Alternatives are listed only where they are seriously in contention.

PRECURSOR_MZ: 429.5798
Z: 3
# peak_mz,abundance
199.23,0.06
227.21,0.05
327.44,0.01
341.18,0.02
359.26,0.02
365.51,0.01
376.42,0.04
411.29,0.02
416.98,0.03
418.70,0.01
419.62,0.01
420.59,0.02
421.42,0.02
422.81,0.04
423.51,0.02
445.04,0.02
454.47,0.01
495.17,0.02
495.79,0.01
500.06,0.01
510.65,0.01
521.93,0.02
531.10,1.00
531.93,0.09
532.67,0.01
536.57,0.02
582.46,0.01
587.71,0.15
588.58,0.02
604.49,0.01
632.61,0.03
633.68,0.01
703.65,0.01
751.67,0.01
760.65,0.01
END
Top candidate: LLATHPFFNVK
Probability correct: 0.99
Close rivals: nothing close
PTMs: none
Calculated monoisotopic mass: 1285.7183 Da
Bonds covered: 3 of 10
Precursor neutral mass: 1285.718 Da
Order not fixed by the main ion series: A3-H5, P6-K11
Peaks accounted for: [(376.42, "y6++"), (531.10, "y9++"), (587.71, "y10++"), (227.21, "b2"), (199.23, "a2")]

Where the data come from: Species: Selaginella moellendorffii. Conditions of this sample: run type: fraction series; material: green tissue; extract: native protein extract, size exclusion chromatography; fraction: SEC fraction 23. Digestion enzyme: trypsin. The instrument was Orbitrap Fusion Lumos. Fragments were measured at unit resolution, so match them within 0.5 m/z.